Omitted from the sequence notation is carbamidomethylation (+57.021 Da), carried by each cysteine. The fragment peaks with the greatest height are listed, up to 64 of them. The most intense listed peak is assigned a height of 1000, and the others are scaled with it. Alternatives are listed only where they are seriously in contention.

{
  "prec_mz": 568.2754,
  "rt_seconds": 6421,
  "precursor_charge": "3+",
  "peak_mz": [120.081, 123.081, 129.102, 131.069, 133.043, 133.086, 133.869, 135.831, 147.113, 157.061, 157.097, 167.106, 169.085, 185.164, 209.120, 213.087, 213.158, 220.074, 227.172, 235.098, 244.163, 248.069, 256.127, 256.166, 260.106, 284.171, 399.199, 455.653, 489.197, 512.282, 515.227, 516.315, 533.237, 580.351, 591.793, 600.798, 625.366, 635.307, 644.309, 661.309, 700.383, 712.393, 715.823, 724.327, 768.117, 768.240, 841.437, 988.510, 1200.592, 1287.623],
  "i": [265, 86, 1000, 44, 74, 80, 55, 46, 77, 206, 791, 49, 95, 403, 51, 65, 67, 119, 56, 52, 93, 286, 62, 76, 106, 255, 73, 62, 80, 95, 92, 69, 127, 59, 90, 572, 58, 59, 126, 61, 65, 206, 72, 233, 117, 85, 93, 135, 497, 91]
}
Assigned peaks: 147.113 is y1, 284.171 is y2, 399.199 is y3, 512.282 is y4, 625.366 is y5, 712.393 is y6, 841.437 is y7, 988.510 is y8, 1200.592 is y10, 600.798 is y10++, 1287.623 is y11, 644.309 is y11++, 724.327 is y12++, 157.097 is b1, 256.166 is b2, 591.793 is y10-H2O++, 635.307 is y11-H2O++, 715.823 is y12-NH3++, 129.102 is a1, 213.087 is int. PD, 220.074 is int. CS-CO, 248.069 is int. CS, 260.106 is int. VC, 489.197 is int. PDFE, 120.081 is imm F, 133.043 is imm C(cam)
Likeliest peptide: (carb)-LVCSPDFESLLDHK
How sure: 0.99
Close rivals: nothing close
Modifications: carbamylation on the N-terminus; Theoretical neutral mass: 1701.8032 Da; Precursor mass error: +0.7 ppm; Bond coverage: 12 of 13; Source protein: DNA-directed RNA polymerase III subunit RPC4 (POLR3D, P05423); Residues: 383-396

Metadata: The biological source of the sample is Homo sapiens. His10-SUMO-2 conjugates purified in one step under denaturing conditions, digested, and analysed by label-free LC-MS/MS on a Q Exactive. The sample: strain: U2OS; treatment: untreated; time: 0 h; extract: His10-SUMO-2 conjugate purification (denaturing). Enzymatic digestion was performed using trypsin. The method of fragmentation was HCD.